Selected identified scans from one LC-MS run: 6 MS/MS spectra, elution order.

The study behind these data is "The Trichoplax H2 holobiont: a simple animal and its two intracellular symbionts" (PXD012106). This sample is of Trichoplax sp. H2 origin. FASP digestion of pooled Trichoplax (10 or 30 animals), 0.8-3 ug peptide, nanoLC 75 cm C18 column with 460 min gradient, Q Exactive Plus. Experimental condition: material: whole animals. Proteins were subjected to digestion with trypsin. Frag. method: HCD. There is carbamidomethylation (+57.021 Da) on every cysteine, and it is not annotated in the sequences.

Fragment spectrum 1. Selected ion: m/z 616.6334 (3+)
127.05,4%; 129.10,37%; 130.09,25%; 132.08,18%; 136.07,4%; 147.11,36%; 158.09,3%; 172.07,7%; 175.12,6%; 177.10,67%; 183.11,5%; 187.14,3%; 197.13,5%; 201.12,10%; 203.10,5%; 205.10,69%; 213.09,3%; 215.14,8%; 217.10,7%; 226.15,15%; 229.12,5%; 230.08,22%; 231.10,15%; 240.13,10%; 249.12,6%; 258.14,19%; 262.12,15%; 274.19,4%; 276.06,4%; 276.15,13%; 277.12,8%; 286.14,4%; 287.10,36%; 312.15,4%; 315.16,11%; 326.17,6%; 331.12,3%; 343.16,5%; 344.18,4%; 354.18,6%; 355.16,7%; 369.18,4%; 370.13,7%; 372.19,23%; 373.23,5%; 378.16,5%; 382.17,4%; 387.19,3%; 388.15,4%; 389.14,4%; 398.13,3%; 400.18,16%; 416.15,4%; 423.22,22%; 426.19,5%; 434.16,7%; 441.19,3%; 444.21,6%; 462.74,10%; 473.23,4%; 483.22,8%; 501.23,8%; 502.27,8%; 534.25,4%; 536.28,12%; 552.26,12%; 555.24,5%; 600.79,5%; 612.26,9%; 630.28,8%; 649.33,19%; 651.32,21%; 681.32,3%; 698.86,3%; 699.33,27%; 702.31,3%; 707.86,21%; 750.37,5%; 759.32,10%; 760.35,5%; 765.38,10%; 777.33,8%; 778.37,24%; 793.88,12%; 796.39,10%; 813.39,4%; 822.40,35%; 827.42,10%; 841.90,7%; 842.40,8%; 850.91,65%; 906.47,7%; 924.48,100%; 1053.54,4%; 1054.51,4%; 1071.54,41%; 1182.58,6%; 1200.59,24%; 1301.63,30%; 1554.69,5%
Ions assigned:
924.48: y(7)
205.10: b(2)
177.10: a(2)
850.91: y(15) 2+
1071.54: y(8)
129.10: y(1)-H2O
287.10: int GGGN[+0.9840]
147.11: y(1)
822.40: y(14) 2+
1301.63: y(10)
699.33: y(5)
130.09: y(1)-NH3
1200.59: y(9)
778.37: int PKFEFE
230.08: int GGN[+0.9840]
423.22: y(3)
651.32: y(10) 2+
707.86: y(11) 2+
649.33: int PKFEF
258.14: y(2)-H2O
262.12: b(3)
231.10: int TE
226.15: int PK
276.15: y(2)
793.88: y(13) 2+
552.26: y(4)
536.28: y(8) 2+
462.74: y(7) 2+
759.32: b(8)-H2O
827.42: y(6)
201.12: int N[+0.9840]L-CO
765.38: y(12) 2+
842.40: y(15)-H2O 2+ isotope
215.14: int LT
777.33: b(8)
277.12: int EF
906.47: y(7)-H2O
172.07: int GGG
434.16: b(5)
841.90: y(15)-H2O 2+
326.17: int LTE-H2O
1182.58: y(9)-H2O
249.12: int EF-CO
197.13: int LT-H2O
229.12: int N[+0.9840]L
203.10: int TE-CO
343.16: int GGN[+0.9840]L
600.79: y(9) 2+
378.16: int TEF
416.15: b(5)-H2O
1053.54: y(8)-H2O
534.25: y(4)-H2O
813.39: y(14)-H2O 2+
1054.51: y(8)-NH3
286.14: int GN[+0.9840]L
344.18: int LTE
681.32: y(5)-H2O
187.14: int LT-CO
213.09: int TE-H2O
698.86: y(11)-H2O 2+
Rank 1: FGGGN[+0.9840]LTEFPKFEFEK
Assignment confidence: almost certain
Modifications: deamidation on N5
Backbone bonds with an ion: 15 of 15
Residues the ladder does not order: none

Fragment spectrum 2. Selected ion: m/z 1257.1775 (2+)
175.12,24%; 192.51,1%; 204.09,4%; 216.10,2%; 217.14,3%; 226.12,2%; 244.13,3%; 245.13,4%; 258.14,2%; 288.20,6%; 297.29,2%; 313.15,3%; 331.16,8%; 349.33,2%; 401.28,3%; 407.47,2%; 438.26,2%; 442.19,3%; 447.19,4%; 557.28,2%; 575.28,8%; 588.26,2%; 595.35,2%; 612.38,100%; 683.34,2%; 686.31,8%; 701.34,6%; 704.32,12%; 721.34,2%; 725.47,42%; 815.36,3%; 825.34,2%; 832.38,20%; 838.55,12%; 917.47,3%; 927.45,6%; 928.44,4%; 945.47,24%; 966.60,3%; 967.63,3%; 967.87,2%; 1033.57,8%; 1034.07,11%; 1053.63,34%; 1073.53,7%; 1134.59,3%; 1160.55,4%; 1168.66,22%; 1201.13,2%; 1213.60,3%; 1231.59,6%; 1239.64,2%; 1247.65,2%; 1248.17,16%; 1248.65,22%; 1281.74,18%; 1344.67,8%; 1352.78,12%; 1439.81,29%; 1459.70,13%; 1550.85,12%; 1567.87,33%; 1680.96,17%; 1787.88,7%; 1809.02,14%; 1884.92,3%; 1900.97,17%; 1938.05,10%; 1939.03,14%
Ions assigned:
612.38: y(5)
725.47: y(6)
1053.63: y(9)
1567.87: y(14)
1439.81: y(13)
175.12: y(1)
945.47: b(8)
1168.66: y(10)
832.38: b(7)
1281.74: y(11)
1680.96: y(15)
1900.97: b(17)
1248.17: p-NH3 2+
1809.02: y(16)
1459.70: b(13)
838.55: y(7)
704.32: b(6)
1352.78: y(12)
1550.85: y(14)-NH3
1034.07: y(18) 2+ isotope
1938.05: y(17)
1344.67: b(12)
575.28: b(5)
686.31: b(6)-H2O
331.16: int SDK
1033.57: y(18) 2+
1787.88: b(16)
1073.53: b(9)
288.20: y(2)
1231.59: b(11)
927.45: b(8)-H2O
928.44: b(8)-NH3
1160.55: b(10)
447.19: b(4)
245.13: b(2)
217.14: a(2)
401.28: y(3)
244.13: int DK
313.15: int SDK-H2O
1213.60: b(11)-H2O
815.36: b(7)-NH3
1134.59: y(20) 2+
966.60: y(8)
917.47: a(8)
595.35: y(5)-NH3
1247.65: p-H2O 2+
721.34: b(13)-H2O 2+
557.28: b(5)-H2O
216.10: int QS
258.14: int KE
Rank 1: LMSDKEQIQSAIDSQILPNLIR isolated at M+1
Assignment confidence: almost certain
Modifications: none
Backbone bonds with an ion: 18 of 21
Residues the ladder does not order: L1-M2, S3-D4, P18-N19

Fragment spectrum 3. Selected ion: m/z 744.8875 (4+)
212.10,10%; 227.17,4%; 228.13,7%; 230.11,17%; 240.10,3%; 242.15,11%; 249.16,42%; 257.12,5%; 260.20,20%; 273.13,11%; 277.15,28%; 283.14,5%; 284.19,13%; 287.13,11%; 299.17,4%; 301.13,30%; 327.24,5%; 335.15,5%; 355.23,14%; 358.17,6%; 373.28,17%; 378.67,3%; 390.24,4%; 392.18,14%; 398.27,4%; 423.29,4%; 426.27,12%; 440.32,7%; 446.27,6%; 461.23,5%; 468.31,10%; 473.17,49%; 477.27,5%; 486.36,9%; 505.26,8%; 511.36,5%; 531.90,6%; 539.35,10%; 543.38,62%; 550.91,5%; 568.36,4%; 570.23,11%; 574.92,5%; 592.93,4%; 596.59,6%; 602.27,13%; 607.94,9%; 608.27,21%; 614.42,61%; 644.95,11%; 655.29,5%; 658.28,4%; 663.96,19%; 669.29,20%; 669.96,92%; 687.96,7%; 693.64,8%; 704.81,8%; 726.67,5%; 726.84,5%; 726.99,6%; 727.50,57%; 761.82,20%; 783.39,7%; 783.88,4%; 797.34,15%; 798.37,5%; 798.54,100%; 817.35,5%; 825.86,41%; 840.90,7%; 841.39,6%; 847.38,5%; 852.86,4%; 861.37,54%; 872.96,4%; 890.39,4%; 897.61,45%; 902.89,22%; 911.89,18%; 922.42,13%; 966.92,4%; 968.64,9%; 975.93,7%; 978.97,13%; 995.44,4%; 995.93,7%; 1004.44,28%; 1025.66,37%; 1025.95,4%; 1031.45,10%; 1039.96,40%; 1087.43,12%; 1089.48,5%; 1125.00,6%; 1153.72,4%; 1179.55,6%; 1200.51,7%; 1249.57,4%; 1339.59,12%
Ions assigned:
798.54: y(8)
669.96: b(20) 3+
543.38: y(5)
614.42: y(6)
727.50: y(7)
861.37: b(17) 2+
473.17: b(4)
897.61: y(9)
825.86: b(16) 2+
1039.96: b(21) 2+
1025.66: y(11)
301.13: b(2)
1004.44: b(20) 2+
902.89: b(18)-H2O 2+
608.27: b(18) 3+
669.29: b(6)
761.82: b(14) 2+
260.20: y(2)
911.89: b(18) 2+
373.28: y(3)
230.11: int TQ
797.34: b(15) 2+
355.23: int AVAL
284.19: int VAL
1087.43: b(10)
570.23: b(5)
287.13: int TQG
273.13: a(2)
242.15: int AVA
1031.45: b(21)-NH3 2+
212.10: int TQ-H2O
968.64: y(10)
486.36: y(4)
693.64: b(21) 3+
704.81: b(13) 2+
1200.51: b(11)
995.93: b(20)-NH3 2+
228.13: int GAV
975.93: b(19) 2+
1125.00: b(23) 2+
531.90: b(15) 3+
358.17: int GATQ
726.67: b(22) 3+
257.12: int ANA
550.91: b(16) 3+
335.15: b(6) 2+
1089.48: b(22) 2+
966.92: b(19)-H2O 2+
227.17: int LL
1153.72: y(12)
852.86: b(17)-NH3 2+
299.17: int GAVA
378.67: b(7) 2+
Rank 1: HYGDPVSSEDIHANAGATQGAVALAGLLLK isolated at M+1
Assignment confidence: almost certain
Modifications: none
Backbone bonds with an ion: 23 of 29
Residues the ladder does not order: H1-Y2, G3-D4, S8-D10, H12-A13, L29-K30

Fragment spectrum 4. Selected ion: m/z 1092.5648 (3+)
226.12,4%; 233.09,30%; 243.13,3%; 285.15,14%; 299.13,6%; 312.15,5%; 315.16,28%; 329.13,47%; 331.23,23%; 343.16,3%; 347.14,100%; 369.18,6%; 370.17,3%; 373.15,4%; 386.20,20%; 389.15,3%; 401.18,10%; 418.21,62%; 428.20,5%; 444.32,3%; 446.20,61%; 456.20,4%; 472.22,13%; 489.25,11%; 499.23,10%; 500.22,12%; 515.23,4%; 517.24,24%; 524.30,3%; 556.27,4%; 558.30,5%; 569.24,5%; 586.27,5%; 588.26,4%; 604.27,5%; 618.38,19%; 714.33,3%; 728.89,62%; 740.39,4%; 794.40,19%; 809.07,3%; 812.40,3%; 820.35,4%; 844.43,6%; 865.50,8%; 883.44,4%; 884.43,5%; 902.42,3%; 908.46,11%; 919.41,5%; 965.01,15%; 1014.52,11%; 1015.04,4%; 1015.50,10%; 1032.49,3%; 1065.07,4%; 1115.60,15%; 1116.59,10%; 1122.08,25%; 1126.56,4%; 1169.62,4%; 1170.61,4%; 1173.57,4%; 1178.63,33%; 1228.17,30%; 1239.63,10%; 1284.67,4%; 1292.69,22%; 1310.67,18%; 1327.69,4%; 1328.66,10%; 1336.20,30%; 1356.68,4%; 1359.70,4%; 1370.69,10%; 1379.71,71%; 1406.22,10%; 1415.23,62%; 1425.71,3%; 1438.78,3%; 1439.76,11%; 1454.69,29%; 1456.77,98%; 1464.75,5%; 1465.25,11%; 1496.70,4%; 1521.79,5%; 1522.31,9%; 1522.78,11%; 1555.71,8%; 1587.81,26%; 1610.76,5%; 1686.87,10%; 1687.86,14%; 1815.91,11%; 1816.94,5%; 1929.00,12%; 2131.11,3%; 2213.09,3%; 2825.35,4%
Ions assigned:
347.14: b(3)
1456.77: y(13)
1379.71: y(25) 2+
1415.23: y(26) 2+
728.89: y(13) 2+
418.21: a(4)
446.20: b(4)
329.13: b(3)-H2O
1178.63: y(21) 2+
1228.17: y(22) 2+
1336.20: y(24) 2+
233.09: b(2)
315.16: int TNV
1587.81: y(14)
1122.08: y(20) 2+
517.24: b(5)
331.23: y(3)
1292.69: y(23) 2+
386.20: int TNVA
794.40: y(14) 2+
618.38: y(6)
1115.60: y(10)
965.01: y(17) 2+
1687.86: b(16)
285.15: int NVA
500.22: b(5)-NH3
1929.00: y(17)
908.46: y(16) 2+
1465.25: y(27) 2+ isotope
1439.76: y(13)-NH3
1815.91: y(16)
489.25: a(5)
1014.52: y(18) 2+
499.23: b(5)-H2O
1370.69: y(25)-H2O 2+
1328.66: b(13)-H2O
1406.22: y(26)-H2O 2+
1686.87: y(15)
428.20: b(4)-H2O
919.41: b(9)
586.27: b(6)-H2O
558.30: y(10) 2+
604.27: b(6)
1521.79: y(28) 2+
1464.75: y(27) 2+
1359.70: y(12)
1327.69: y(24)-NH3 2+
1065.07: y(19) 2+
1169.62: y(21)-H2O 2+
820.35: b(8)
444.32: y(4)
1438.78: y(13)-H2O
243.13: int LE
1032.49: b(10)
Rank 1: MTNVASSEVLNTVLEVMPPFPERDSSILAK isolated at M+1
Assignment confidence: almost certain
Modifications: none
Backbone bonds with an ion: 21 of 29
Residues the ladder does not order: M1-T2, P19-F20, P21-D24, L28-K30

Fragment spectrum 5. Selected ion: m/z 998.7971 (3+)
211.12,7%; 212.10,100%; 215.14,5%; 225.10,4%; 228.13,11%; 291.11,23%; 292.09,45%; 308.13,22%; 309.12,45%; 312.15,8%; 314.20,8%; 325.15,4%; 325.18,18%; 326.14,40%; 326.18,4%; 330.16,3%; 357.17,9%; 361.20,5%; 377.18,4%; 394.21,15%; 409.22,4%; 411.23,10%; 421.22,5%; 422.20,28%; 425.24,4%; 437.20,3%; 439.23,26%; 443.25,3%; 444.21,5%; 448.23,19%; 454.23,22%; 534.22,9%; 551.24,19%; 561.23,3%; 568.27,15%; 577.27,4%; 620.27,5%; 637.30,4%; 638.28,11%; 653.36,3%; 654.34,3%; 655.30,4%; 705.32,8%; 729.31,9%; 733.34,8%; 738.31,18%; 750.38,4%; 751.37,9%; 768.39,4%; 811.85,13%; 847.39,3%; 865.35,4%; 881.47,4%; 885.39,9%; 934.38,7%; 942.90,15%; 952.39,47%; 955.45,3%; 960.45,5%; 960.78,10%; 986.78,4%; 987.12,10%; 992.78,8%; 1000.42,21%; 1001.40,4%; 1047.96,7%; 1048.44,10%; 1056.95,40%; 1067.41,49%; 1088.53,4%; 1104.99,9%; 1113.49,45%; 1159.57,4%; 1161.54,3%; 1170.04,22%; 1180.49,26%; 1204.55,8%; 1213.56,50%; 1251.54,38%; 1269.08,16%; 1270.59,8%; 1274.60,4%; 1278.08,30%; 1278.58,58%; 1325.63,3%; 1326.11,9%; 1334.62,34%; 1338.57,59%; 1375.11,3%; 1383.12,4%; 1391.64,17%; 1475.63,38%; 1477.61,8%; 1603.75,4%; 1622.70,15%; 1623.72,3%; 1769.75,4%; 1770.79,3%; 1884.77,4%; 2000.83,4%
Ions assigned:
212.10: b(2)
1338.57: y(11)
1278.58: y(21) 2+ isotope
1213.56: y(20) 2+
1067.41: y(8)
952.39: y(7)
309.12: b(3)-NH3
1113.49: y(18) 2+
1056.95: y(17) 2+
326.14: b(3)
1251.54: y(10)
1475.63: y(12)
1334.62: y(22) 2+
1278.08: y(21) 2+
422.20: b(4)-NH3
439.23: b(4)
1180.49: y(9)
454.23: int PNLE
1170.04: y(19) 2+
308.13: b(3)-H2O
1000.42: y(16) 2+
551.24: b(5)-NH3
448.23: y(3)
325.18: int PNL
738.31: y(12) 2+
1391.64: y(23) 2+
1269.08: y(21)-H2O 2+
1622.70: y(13)
942.90: y(15) 2+
568.27: b(5)
811.85: y(13) 2+
638.28: b(6)-NH3
228.13: int NL
411.23: a(4)
1048.44: y(17)-NH3 2+
960.78: y(24) 3+ isotope
751.37: b(7)-NH3
1326.11: y(22)-NH3 2+
534.22: y(8) 2+
885.39: y(14) 2+
1104.99: y(18)-NH3 2+
357.17: int NLE
729.31: y(12)-H2O 2+
1204.55: y(20)-H2O 2+
992.78: p-NH3 3+
705.32: y(5)
314.20: int SLL
312.15: int LES-H2O
934.38: y(7)-H2O
1047.96: y(17)-H2O 2+
960.45: y(24) 3+
421.22: b(4)-H2O
361.20: y(2)
444.21: int NLES
768.39: b(7)
637.30: b(6)-H2O
1383.12: y(23)-NH3 2+
1769.75: y(14)
577.27: y(4)
225.10: int HS
750.38: b(7)-H2O
1884.77: y(15)
865.35: y(6)
409.22: int HSAI
881.47: b(8)
655.30: b(6)
443.25: int LESL
1161.54: y(19)-NH3 2+
330.16: int LES
654.34: int PNLESL
1325.63: y(22)-H2O 2+
Rank 1: NPNLESLLLDDFFHSAIDSCQESWR isolated at M+1
Assignment confidence: almost certain
Modifications: only the fixed ones
Backbone bonds with an ion: 23 of 24
Residues the ladder does not order: W24-R25

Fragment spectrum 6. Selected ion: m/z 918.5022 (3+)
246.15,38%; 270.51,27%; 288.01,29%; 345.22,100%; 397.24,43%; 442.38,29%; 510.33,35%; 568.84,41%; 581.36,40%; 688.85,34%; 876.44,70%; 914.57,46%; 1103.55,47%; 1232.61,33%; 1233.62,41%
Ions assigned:
345.22: y(3)
876.44: y(8)
1103.55: y(10)
397.24: b(4)
1233.62: y(11) isotope
581.36: b(6)
246.15: y(2)
510.33: b(5)
1232.61: y(11)
Rank 1: SPVLIALIAGEAAEAIENISDDTIVAR isolated at M+2
Assignment confidence: highly likely
Modifications: none
Backbone bonds with an ion: 8 of 26
Residues the ladder does not order: S1-L4, L7-I16, N18-I19, S20-I24, A26-R27